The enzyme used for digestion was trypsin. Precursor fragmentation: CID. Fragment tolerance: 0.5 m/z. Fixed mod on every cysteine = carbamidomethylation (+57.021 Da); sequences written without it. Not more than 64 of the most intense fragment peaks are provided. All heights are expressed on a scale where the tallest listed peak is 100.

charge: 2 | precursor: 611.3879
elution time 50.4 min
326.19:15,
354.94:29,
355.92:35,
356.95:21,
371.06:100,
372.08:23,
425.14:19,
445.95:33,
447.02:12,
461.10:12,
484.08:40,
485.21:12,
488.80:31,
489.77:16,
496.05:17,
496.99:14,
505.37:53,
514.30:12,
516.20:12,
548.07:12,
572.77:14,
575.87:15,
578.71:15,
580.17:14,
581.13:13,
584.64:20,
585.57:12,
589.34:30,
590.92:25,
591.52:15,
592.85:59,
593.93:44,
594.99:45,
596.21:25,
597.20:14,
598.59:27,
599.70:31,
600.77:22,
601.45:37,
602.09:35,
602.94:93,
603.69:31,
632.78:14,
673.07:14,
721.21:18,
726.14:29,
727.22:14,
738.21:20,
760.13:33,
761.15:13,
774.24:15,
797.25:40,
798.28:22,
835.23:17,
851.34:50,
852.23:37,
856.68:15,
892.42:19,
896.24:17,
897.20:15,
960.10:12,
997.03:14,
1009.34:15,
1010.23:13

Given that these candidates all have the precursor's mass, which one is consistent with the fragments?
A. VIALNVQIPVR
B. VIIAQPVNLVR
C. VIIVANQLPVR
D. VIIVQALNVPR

C - VIIVANQLPVR. Matched b and y ions by option: 7 for A, 7 for B, 12 for C and 10 for D.

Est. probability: 0.99
Explained peaks: 371.06 y3 | 484.08 y4 | 726.14 y6 | 797.25 y7 | 896.24 y8 | 1009.34 y9 | 505.37 y9++ | 326.19 b3 | 425.14 b4 | 738.21 b7 | 851.34 b8 | 721.21 b7-NH3 | 602.09 parent-H2O++ | 372.08 y3 M+1 | 485.21 y4 M+1 | 727.22 y6 M+1 | 798.28 y7 M+1